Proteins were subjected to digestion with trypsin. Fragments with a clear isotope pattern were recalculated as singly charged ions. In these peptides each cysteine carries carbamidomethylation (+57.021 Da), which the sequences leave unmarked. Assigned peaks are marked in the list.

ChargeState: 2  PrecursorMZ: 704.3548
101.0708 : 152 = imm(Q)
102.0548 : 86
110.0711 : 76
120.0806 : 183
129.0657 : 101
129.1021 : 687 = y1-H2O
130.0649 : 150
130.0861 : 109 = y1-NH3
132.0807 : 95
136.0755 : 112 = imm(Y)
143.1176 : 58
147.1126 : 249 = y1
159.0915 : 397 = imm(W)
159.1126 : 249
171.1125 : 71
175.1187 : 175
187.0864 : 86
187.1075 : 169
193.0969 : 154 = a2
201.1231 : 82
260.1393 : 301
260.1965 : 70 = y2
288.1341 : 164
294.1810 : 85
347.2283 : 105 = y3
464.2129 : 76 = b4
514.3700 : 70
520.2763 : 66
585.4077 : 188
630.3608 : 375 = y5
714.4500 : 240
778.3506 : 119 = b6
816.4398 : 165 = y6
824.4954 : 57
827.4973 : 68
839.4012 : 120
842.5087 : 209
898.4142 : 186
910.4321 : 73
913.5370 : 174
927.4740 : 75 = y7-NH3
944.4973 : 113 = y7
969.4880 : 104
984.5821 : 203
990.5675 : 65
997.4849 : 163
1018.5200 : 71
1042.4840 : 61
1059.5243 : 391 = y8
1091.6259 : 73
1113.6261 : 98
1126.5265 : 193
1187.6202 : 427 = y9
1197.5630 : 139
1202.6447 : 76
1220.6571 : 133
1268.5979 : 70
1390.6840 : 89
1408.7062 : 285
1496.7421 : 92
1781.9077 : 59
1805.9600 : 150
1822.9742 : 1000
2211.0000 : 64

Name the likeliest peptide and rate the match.
* GYKDQWPWSIK (confidence 99%)

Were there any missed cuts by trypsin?
1: after K3.